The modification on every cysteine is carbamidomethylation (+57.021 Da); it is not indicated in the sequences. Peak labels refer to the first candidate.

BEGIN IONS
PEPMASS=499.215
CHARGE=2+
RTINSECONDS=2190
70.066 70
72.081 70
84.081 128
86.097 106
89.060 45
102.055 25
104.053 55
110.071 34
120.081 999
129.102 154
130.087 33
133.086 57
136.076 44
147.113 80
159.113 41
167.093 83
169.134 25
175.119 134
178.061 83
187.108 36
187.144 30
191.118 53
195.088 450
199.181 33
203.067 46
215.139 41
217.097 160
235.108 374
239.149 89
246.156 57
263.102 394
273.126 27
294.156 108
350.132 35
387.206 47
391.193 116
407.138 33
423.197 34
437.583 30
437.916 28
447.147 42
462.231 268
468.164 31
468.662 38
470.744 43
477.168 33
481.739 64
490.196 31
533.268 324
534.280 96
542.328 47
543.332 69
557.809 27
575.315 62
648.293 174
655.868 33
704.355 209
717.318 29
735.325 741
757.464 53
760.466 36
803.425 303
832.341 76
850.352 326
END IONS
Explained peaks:
y1 175.119
y3 391.193
y4 462.231
y5 533.268
y6 648.293
y7 735.325
y8 850.352
b2 263.102
b3 350.132
y7-H2O 717.318
y8-H2O 832.341
b4-H2O 447.147
a2 235.108
int. DS 203.067
immonium F 120.081
Rank 1: FDSDAASQ(deam)R
Estimated probability: 99%
Close rivals: none in contention
PTMs: deamidation on Q8 | Share of listed intensity explained: 53% | Protein match: HLA class I histocompatibility antigen, A alpha chain (HLA-A, P04439) | Protein positions: 60-68 | Protein's organism: Homo sapiens | Observed mass: 996.415 Da

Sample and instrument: Organism(s): Homo sapiens. Experimental condition: material: glioblastoma cell line cells. The data were collected using HCD fragmentation.